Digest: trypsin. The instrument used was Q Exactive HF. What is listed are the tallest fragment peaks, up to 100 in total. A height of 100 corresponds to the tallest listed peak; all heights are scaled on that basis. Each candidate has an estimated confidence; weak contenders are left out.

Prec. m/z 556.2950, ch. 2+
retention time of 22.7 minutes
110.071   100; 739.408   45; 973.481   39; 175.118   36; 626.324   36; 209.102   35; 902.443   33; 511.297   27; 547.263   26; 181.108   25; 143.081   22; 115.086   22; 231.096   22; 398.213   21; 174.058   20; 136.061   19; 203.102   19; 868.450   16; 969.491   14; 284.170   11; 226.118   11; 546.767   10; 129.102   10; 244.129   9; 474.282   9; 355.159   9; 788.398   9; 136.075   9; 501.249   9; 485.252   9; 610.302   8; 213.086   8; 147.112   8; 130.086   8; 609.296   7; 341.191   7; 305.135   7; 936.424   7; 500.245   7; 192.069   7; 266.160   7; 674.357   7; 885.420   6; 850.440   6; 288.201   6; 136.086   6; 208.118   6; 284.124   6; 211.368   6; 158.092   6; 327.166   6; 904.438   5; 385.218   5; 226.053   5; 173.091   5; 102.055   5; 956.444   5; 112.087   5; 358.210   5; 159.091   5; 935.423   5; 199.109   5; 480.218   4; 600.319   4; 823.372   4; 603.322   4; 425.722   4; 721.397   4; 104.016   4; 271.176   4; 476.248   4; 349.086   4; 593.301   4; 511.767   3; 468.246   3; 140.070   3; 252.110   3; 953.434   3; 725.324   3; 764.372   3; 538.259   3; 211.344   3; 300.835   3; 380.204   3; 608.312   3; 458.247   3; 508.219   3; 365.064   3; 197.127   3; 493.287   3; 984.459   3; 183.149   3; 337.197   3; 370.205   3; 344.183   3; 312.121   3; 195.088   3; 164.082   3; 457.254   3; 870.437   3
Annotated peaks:
110.07	immonium H
739.41	y(7)
626.32	y(6)
511.30	y(5)
143.08	b(2)
115.09	a(2)
231.10	int(TE)
398.21	y(4)
203.10	int(TE-CO)
868.45	y(8)
969.49	y(9)
284.17	y(2)
226.12	b(3)-H2O
129.10	y(1)-H2O
244.13	b(3)
355.16	b(4)-H2O
485.25	y(9)^2
213.09	int(TE-H2O)
147.11	y(1)
130.09	y(1)-NH3
609.30	y(6)-NH3
341.19	y(3)
266.16	y(2)-H2O
850.44	y(8)-H2O
173.09	int(AT)
102.06	immonium E
425.72	y(8)-H2O^2
721.40	y(7)-H2O
476.25	y(9)-H2O^2
511.77	y(10)-H2O^2
468.25	b(5)-H2O
252.11	int(GGH)
380.20	y(4)-H2O
608.31	y(6)-H2O
370.21	y(7)^2
344.18	int(TEL)
195.09	int(GH)
Candidate: AATELDIGGHK, 90%
Monoisotopic mass: 1110.5669 Da
Matched intensity: 50%
Bonds covered: 9 of 10
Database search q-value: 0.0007